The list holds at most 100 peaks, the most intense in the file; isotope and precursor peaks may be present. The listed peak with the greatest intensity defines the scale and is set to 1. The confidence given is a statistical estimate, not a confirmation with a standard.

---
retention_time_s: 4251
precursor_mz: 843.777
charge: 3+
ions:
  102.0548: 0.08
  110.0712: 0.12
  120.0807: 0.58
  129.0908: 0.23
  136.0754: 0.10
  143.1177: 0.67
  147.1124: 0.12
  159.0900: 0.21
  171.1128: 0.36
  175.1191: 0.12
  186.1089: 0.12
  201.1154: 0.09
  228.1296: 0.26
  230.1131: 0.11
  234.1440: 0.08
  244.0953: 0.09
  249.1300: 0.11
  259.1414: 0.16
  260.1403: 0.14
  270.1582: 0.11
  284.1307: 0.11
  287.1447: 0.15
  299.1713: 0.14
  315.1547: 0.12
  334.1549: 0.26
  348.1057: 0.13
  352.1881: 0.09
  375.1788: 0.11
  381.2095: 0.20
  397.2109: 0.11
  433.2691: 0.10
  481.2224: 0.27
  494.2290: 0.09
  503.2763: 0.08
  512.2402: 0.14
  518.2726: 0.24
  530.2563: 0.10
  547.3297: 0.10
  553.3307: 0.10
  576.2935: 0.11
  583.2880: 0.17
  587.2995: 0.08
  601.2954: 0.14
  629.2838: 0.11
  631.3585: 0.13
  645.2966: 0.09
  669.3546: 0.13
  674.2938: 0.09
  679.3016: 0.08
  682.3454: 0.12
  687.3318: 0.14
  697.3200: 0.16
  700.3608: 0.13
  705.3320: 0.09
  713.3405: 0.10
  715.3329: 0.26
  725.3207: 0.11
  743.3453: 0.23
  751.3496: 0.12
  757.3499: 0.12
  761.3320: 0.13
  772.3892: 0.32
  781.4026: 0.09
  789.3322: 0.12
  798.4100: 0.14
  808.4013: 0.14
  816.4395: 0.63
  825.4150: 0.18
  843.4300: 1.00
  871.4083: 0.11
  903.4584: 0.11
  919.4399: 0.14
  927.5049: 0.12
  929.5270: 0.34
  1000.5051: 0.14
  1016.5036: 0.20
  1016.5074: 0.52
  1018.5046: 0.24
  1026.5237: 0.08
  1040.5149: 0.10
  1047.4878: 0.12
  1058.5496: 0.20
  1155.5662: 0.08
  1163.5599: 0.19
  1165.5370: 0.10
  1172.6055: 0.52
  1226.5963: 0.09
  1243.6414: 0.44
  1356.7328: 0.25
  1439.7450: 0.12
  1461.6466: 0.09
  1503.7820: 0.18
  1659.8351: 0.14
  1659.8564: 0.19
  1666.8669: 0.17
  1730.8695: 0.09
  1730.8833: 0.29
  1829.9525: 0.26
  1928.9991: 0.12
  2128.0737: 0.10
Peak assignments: 102.0548 (imm E), 110.0712 (imm H), 120.0807 (imm F), 143.1177 (a2), 147.1124 (y1), 171.1128 (b2), 234.1440 (y2), 299.1713 (internal LAN), 381.2095 (y3), 512.2402 (b7-18), 518.2726 (y4), 530.2563 (b7), 583.2880 (b8-18), 601.2954 (b8), 631.3585 (y5), 682.3454 (b9-18), 700.3608 (b9), 798.4100 (y7-18), 816.4395 (y7), 927.5049 (b12), 929.5270 (y8), 1058.5496 (y9), 1155.5662 (b14-18), 1172.6055 (y10), 1226.5963 (y11-17), 1243.6414 (y11), 1356.7328 (y12), 1503.7820 (y13), 1659.8564 (y15), 1730.8833 (y16), 1829.9525 (y17), 1928.9991 (y18)
Candidate: GLGSSGAAVVAGVM(+15.99)LANEIGQLHFSK
Estimated confidence: 0.99
Also possible: none found
Calculated mass: 2528.3057 Da
Matched intensity: 41%
Cleavages seen: 19 of 25
Observed mass: 2528.309 Da
Stretches of unproven order: G1-L2, G3-A7, G20-Q21

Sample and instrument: Digestion of the proteins employed trypsin.